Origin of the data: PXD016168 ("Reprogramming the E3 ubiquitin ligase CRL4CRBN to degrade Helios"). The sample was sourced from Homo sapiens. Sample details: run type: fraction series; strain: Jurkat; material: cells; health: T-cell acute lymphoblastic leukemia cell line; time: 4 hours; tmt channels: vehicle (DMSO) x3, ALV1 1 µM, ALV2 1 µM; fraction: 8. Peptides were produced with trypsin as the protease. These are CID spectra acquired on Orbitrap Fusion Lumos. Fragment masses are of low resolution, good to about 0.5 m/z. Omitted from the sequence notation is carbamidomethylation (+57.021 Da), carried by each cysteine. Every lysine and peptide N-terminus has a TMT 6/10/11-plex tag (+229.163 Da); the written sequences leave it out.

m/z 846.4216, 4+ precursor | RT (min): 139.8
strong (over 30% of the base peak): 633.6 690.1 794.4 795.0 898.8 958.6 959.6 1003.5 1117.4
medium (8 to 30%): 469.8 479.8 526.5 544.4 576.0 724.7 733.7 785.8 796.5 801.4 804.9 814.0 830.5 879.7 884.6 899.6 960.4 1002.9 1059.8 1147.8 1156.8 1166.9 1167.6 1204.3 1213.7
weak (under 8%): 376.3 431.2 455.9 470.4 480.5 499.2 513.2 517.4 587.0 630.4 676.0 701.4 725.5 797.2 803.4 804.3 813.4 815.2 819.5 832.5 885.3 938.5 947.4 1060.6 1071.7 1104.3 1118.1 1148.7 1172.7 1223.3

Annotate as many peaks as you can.
376.3 → y1
469.8 → b6 2+
479.8 → y6 2+
513.2 → y2
526.5 → b7 2+
544.4 → b3
576.0 → b8 2+
633.6 → b9 2+
690.1 → b10 2+
701.4 → y4
733.7 → b11 2+
794.4 → y12 2+
801.4 → b5
879.7 → y14 2+
898.8 → b14 2+
938.5 → b6
958.6 → y6
1002.9 → y16 2+
1059.8 → y17 2+
1071.7 → y7
1117.4 → y18 2+
1147.8 → b19-H2O 2+
1156.8 → b19 2+
1166.9 → y19 2+
1172.7 → y8
1204.3 → b20-H2O 2+
1223.3 → y20 2+

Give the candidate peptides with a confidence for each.
SNIPCHLVDISCGLPCSATLPCGMHK, 99%

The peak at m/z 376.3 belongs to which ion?
You are looking at y1 at m/z 376.3, which corresponds to the last residue (K), charge 1+.

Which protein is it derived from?
Transcriptional repressor NF-X1 (NFX1, Q12986), residues 811 to 836.

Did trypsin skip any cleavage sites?
Zero.